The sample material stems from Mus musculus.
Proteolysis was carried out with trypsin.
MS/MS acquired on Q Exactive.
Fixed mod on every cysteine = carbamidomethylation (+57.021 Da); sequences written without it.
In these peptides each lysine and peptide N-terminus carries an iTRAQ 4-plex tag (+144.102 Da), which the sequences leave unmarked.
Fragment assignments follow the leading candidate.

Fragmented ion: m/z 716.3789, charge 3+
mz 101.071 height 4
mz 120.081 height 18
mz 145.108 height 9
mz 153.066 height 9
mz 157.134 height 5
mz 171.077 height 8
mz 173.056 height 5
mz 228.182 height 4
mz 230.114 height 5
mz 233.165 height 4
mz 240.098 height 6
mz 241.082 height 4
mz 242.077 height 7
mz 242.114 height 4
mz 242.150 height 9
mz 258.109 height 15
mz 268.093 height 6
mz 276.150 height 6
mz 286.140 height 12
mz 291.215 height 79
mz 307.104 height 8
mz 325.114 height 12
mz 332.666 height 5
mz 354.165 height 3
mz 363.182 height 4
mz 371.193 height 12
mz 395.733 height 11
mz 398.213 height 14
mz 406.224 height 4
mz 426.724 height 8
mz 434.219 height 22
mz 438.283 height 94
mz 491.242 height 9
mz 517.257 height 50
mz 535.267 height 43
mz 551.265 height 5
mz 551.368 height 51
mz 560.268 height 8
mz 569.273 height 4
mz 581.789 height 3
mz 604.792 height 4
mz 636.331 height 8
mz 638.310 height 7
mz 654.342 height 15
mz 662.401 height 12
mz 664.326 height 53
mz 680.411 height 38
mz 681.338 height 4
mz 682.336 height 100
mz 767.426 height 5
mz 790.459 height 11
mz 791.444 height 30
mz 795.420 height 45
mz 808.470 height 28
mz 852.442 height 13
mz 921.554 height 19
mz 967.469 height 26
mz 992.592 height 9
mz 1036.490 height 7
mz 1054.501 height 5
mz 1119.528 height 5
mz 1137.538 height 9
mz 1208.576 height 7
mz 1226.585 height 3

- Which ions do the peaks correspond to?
  291.215: y1 +K | 438.283: y2 +F | 551.368: y3 +L | 680.411: y4 +E | 808.470: y5 +Q | 921.554: y6 +I | 992.592: y7 +A | 276.150: b1 +M | 363.182: b2 +S | 434.219: b3 +A | 535.267: b4 +T | 682.336: b5 +F | 795.420: b6 +I | 852.442: b7 +G | 967.469: b8 +N[Deamidated] | 1054.501: b9 +S | 1226.585: b11 +TA | 662.401: y4-18 | 790.459: y5-18 | 791.444: y5-17 | 395.733: y5-18(2+) | 517.257: b4-18 | 664.326: b5-18 | 1036.490: b9-18 | 1137.538: b10-18 | 1208.576: b11-18 | 406.224: a3 | 654.342: a5 | 767.426: a6 | 173.056: GN[Deamidated] internal | 230.114: QE-28 internal | 240.098: QE-18 internal | 242.150: IQ internal | 258.109: QE internal | 286.140: IGN[Deamidated] internal | 371.193: IQE internal | 101.071: immonium Q | 120.081: immonium F | 145.108: whole tag

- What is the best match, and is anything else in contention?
  1. MSATFIGN[Deamidated]STAIQELFK: 99%